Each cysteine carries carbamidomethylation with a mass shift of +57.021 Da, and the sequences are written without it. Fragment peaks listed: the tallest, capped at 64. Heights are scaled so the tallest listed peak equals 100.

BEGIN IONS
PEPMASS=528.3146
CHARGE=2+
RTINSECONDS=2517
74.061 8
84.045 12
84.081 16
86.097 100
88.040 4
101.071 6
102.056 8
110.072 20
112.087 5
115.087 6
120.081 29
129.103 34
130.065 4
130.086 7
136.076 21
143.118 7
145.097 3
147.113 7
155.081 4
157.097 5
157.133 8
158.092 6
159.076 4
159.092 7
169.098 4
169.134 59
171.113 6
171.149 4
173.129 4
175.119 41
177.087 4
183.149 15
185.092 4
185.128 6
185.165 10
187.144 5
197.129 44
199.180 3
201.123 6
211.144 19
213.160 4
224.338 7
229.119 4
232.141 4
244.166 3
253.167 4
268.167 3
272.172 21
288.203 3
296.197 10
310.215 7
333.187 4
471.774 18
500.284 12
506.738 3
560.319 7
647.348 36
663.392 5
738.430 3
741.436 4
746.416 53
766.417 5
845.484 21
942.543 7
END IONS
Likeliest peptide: IPVVSNLTGR [uncertain, 50%]; LPVVSNLTGR [uncertain, 50%]
Neutral mass: 1054.615 Da
Peak identities for the leading candidate: 74.061 [imm. T] | 86.097 [imm. L/I] | 112.087 [imm. R-NH3] | 158.092 [y1-NH3] | 159.076 [int. TG] | 169.134 [int. PV-CO] | 175.119 [y1] | 183.149 [a2] | 197.129 [int. PV] | 211.144 [b2] | 232.141 [y2] | 296.197 [int. PVV] | 310.215 [b3] | 333.187 [y3] | 471.774 [y9^2] | 560.319 [y5] | 647.348 [y6] | 746.416 [y7] | 845.484 [y8] | 942.543 [y9]

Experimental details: Biological source: Streptomyces peucetius subsp. caesius. The peptides come from proteins digested with trypsin. Instrument: Q Exactive HF, HCD.